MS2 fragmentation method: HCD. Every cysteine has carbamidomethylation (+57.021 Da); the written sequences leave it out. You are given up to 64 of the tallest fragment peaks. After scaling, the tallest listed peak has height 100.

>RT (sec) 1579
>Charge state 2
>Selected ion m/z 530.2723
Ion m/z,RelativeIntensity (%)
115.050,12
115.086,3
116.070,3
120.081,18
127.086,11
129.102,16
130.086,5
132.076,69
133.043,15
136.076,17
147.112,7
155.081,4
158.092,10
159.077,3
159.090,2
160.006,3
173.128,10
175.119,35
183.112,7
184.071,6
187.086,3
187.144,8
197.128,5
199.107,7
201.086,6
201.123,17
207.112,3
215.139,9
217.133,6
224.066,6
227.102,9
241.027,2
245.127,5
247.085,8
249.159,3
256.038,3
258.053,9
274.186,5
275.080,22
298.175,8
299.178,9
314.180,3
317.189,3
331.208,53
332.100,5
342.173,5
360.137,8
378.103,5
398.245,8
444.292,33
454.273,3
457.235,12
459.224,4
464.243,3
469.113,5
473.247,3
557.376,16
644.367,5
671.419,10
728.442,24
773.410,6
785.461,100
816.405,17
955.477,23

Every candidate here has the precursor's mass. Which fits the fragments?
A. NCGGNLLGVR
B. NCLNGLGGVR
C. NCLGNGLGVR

Candidate A, NCGGNLLGVR.

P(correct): 0.99
Assignments: 175.119: y1, 274.186: y2, 331.208: y3, 444.292: y4, 557.376: y5, 671.419: y6, 728.442: y7, 785.461: y8, 473.247: y9++, 275.080: b2, 332.100: b3, 158.092: y1-NH3, 314.180: y3-NH3, 258.053: b2-NH3, 247.085: a2, 115.050: internal GG, 133.043: Imm-C(cam)